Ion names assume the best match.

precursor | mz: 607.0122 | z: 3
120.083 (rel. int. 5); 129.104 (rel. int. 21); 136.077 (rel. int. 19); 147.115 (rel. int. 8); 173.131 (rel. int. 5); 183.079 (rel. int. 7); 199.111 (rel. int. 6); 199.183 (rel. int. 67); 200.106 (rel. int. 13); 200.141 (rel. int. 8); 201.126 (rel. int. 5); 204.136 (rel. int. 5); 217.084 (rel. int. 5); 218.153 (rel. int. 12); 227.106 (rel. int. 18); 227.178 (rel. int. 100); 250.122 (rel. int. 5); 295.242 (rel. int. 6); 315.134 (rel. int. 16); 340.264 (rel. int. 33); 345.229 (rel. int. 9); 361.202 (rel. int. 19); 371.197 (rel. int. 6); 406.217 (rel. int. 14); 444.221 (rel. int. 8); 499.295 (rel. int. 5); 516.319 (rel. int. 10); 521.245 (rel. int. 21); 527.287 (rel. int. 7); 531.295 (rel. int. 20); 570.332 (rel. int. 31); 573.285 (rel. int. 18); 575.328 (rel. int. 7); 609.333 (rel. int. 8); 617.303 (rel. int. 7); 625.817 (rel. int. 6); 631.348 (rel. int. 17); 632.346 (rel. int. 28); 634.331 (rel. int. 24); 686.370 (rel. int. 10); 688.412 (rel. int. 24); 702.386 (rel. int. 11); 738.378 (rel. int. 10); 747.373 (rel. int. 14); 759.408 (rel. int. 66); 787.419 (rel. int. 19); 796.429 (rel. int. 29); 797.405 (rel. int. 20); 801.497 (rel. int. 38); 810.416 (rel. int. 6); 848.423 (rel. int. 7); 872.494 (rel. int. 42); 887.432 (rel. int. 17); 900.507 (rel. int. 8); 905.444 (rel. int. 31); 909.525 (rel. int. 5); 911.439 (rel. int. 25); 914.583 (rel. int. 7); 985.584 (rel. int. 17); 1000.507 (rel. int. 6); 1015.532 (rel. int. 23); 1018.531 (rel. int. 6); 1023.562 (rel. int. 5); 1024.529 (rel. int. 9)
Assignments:
136.08 → Y immonium
340.26 → internal LLL
345.23 → y3
444.22 → y9-18^2
531.30 → y5
575.33 → b5
632.35 → y6
688.41 → b6
747.37 → y7
801.50 → b7
848.42 → y8
887.43 → y9-18
905.44 → y9
914.58 → b8
1018.53 → y10
Suggested sequence: KPVSYLLLGTDTGELGR
Confidence: very strong, 99%
Formula: C81H135N21O26
Precursor mass error: +14.3 ppm
Intensity explained: 25%
Bonds covered: 9 of 16
Order not shown by the fragments: K1-Y5, G13-E14, L15-R17
Looks chimeric with: AQDLTLPDWR [z=2] - b2 200.11, b3 315.13, y2 361.20, y4 573.29, y5 686.37, y6 787.42, y7 900.51, y8 1015.53

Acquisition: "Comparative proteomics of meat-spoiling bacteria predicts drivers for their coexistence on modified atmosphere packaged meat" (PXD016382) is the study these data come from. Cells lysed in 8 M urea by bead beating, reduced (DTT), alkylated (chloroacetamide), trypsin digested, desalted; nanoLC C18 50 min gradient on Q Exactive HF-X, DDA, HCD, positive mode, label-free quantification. Recorded for this sample: material: bacterial cells; medium: meat simulation medium; time: exponential growth phase. enzyme=trypsin. For these measurements the instrument was Q Exactive HF-X and fragmentation was done by HCD.